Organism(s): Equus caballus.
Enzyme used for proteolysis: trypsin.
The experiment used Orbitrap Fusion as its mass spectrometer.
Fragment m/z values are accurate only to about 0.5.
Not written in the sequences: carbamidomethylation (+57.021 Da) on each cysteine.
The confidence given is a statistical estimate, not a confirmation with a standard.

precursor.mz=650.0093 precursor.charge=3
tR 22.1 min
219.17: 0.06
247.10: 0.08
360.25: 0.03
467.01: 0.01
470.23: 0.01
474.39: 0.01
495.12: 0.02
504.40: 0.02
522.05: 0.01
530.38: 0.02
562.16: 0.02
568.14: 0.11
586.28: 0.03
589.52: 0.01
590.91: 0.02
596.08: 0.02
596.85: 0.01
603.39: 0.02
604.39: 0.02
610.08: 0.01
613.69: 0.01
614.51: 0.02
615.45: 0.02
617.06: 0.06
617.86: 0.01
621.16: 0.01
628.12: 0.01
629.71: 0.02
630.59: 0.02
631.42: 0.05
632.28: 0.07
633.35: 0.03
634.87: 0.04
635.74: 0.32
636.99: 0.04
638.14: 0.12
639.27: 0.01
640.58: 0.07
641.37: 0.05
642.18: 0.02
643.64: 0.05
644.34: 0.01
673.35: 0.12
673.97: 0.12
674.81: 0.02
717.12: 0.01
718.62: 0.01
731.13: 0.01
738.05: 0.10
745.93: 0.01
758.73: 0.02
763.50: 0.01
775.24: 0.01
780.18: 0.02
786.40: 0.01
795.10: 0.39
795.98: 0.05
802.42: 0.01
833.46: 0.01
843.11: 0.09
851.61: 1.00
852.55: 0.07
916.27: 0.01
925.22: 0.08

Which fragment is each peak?
638.14 -> y11 2+, 673.35 -> y12 2+, 738.05 -> y13 2+, 795.10 -> y14 2+, 851.61 -> y15 2+, 568.14 -> y15 3+, 925.22 -> y16 2+, 617.06 -> y16 3+, 247.10 -> b2, 360.25 -> b3, 603.39 -> b5, 586.28 -> b5-NH3, 219.17 -> a2

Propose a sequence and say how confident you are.
1. VFLNEANTAQSKEELVR | near certain

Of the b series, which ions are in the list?
b2, b3 and b5.

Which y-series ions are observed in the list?
y11, y12, y13, y14, y15 and y16.

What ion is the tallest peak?
m/z 851.61 is identified as y15 2+, representing the last 15 residues (LNEANTAQSKEELVR), charge 2+.